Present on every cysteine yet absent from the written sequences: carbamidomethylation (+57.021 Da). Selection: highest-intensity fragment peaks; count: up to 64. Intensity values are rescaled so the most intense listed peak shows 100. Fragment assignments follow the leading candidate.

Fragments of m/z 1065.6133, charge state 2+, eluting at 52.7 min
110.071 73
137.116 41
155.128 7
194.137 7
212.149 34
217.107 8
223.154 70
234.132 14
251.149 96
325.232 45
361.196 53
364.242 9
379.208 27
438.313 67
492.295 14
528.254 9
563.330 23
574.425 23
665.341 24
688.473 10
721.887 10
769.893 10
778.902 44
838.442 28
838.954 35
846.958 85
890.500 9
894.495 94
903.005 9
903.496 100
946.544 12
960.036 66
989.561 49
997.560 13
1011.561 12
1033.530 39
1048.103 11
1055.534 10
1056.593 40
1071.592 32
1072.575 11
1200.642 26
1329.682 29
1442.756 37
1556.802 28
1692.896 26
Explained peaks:
immonium H	110.071
y1-H2O	137.116
y1	155.128
y2-H2O	194.137
y2	212.149
a2	223.154
b2	251.149
y3	325.232
b3-H2O	361.196
internal LNK[Label:13C(6)15N(2)]	364.242
b3	379.208
y4	438.313
b4	492.295
b5	563.330
y5	574.425
b11++	665.341
y6	688.473
b12++	721.887
b13-H2O++	769.893
b13++	778.902
b14-NH3++	838.442
b14++	846.958
b15-H2O++	894.495
b15++	903.496
b16++	960.036
parent-H2O++	1056.593
b9	1071.592
b10	1200.642
b11	1329.682
b12	1442.756
b13	1556.802
b14	1692.896
Proposed peptide: HLQLAIR[Label:13C(6)15N(4)]NDEELNK[Label:13C(6)15N(2)]LLGK[Label:13C(6)15N(2)]
Match confidence: 99%
Modifications: a heavy SILAC label on R7, a heavy SILAC label on K14 and a heavy SILAC label on K18; Formula: C74[13C]18H158N20[15N]8O28; Error: -2.2 ppm; Intensity explained: 84%; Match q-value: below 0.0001

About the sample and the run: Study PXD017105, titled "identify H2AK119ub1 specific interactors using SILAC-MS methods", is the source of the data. The sample comes from Homo sapiens. Recorded for this sample: strain: HEK293T; material: nuclear extract pull-down; extract: mononucleosome pull-down, in-gel digest; bait: H2AK119ub1 mononucleosome and unmodified H2A mononucleosome mixed. For digestion, trypsin was used. Instrument = Q Exactive; fragmentation = HCD.